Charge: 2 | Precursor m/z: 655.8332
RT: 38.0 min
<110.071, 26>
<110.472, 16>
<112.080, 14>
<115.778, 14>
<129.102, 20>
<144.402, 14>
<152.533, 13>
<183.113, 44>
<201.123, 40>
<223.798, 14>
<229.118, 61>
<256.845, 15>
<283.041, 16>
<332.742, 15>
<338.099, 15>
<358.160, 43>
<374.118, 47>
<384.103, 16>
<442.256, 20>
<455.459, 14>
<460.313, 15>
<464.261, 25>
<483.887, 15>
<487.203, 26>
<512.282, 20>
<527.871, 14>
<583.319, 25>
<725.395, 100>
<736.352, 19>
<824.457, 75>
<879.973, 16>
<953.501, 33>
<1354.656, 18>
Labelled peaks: imm. H = 110.071, y1-H2O = 129.102, a2 = 201.123, b2 = 229.118, b3 = 358.160, internal DEE = 374.118, b4 = 487.203, y4 = 512.282, y5 = 583.319, y7 = 725.395, y8 = 824.457, y9 = 953.501
Proposed peptide: LDEEVAAAHLDK, 0.99
Elemental formula: C56H91N15O21
Species: Sparus aurata
Observed mass: 1309.652 Da
Residues whose order the peaks leave open: L1-D2, H9-K12

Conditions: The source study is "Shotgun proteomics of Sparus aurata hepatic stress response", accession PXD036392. The sample analysed here came from Sparus aurata. Digestion of the proteins employed trypsin. Instrument: Q Exactive.